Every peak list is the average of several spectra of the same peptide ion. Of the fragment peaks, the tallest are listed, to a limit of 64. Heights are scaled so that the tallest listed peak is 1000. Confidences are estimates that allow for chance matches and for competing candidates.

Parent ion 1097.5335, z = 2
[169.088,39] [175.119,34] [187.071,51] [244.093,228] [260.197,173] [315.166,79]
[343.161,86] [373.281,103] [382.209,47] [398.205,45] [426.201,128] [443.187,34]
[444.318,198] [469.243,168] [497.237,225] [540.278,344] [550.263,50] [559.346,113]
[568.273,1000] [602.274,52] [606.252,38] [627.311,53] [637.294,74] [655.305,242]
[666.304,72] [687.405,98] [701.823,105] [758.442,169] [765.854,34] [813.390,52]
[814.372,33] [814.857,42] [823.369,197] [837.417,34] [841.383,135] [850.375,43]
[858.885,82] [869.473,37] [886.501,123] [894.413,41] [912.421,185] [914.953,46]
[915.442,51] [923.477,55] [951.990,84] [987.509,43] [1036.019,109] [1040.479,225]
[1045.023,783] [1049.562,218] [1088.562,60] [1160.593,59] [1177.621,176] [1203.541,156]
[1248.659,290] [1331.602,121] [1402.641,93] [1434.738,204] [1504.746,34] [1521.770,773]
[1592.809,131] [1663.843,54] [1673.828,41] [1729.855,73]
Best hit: DAGVM[+57.0215]AASWAQYQAQDALIK
Estimated probability: 99%
Next best: n/a
Mods: carbamidomethylation on M5; Formula: C96H148N26O31S; Calculated mass: 2193.0525 Da; Intensity explained: 38%; Bond coverage: 17 of 19
Labelled peaks: b2 187.071; b3 244.093; y2 260.197; a4 315.166; b4 343.161; y3 373.281; int(QAQD) 443.187; y4 444.318; y5 559.346; y6 687.405; y7 758.442; y8-NH3 869.473; y8 886.501; y9 1049.562; y10-NH3 1160.593; y10 1177.621; y11 1248.659; y12 1434.738; y13-NH3 1504.746; y13 1521.770; y14 1592.809; y15 1663.843

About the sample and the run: Material from Escherichia coli was analysed. Fragmentation by HCD.